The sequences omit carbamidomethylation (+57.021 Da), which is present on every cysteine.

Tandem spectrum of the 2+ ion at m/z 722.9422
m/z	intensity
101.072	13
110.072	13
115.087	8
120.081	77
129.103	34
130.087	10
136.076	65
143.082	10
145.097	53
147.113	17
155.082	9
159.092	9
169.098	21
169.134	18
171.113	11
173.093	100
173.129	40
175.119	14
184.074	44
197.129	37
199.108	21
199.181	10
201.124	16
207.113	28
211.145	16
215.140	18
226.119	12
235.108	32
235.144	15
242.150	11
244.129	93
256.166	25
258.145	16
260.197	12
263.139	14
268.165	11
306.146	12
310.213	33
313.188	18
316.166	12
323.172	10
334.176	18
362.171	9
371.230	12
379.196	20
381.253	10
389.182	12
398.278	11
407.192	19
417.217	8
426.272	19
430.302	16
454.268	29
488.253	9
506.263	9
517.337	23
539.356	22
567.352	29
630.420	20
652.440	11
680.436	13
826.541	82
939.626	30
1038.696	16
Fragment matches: [(115.087, "internal-AA-CO"), (129.103, "y1-H2O"), (130.087, "y1-NH3"), (136.076, "immonium Y"), (143.082, "internal-AA"), (145.097, "a2"), (147.113, "y1"), (155.082, "b2-H2O"), (169.134, "internal-PV-CO"), (171.113, "internal-GI"), (173.093, "b2"), (173.129, "internal-LS-CO"), (197.129, "internal-PV"), (201.124, "internal-LS"), (207.113, "internal-AY-CO"), (211.145, "internal-LP"), (226.119, "b3-H2O"), (235.108, "internal-AY"), (235.144, "internal-YV-CO"), (244.129, "b3"), (258.145, "internal-LSG"), (260.197, "y2"), (263.139, "internal-YV"), (306.146, "internal-AAY"), (310.213, "internal-VLP"), (334.176, "internal-AYV"), (371.230, "internal-LSGI"), (379.196, "a4"), (389.182, "b4-H2O"), (407.192, "b4"), (430.302, "y4"), (454.268, "internal-PVLSG"), (488.253, "b5-H2O"), (506.263, "b5"), (517.337, "y5"), (567.352, "internal-PVLSGI"), (630.420, "y6"), (826.541, "y8"), (939.626, "y9"), (1038.696, "y10")]
Suggested sequence: TAAYVLPVLSGILK (0.99)
Molecular formula: C69H117N15O18
Theoretical neutral mass: 1443.8701 Da
Explained intensity: 71%
Cleavages seen: 10 of 13
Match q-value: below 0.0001
Protein match: ATP-dependent RNA helicase dbp-9 (dbp-9, Q7S6F3)
Residues: 146-159
Neutral mass: 1443.870 Da
Order taken from the database: T1-A2, P7-V8, G11-I12

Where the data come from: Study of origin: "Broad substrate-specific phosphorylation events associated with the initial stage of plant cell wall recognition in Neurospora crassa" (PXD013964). The sample is from Neurospora crassa. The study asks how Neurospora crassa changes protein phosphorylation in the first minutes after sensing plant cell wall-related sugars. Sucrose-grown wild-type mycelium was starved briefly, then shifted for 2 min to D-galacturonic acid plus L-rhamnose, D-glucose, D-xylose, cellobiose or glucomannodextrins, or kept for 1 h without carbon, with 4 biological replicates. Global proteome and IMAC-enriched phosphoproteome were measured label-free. Sample conditions: strain: FGSC 2489; genotype: wild type; medium: Vogel's salts, pre-grown on 2% sucrose; treatment: D-galacturonic acid + L-rhamnose; dose: 1 mM each; time: 2 minute. Cleavage enzyme: trypsin. The measurements were made on Q Exactive.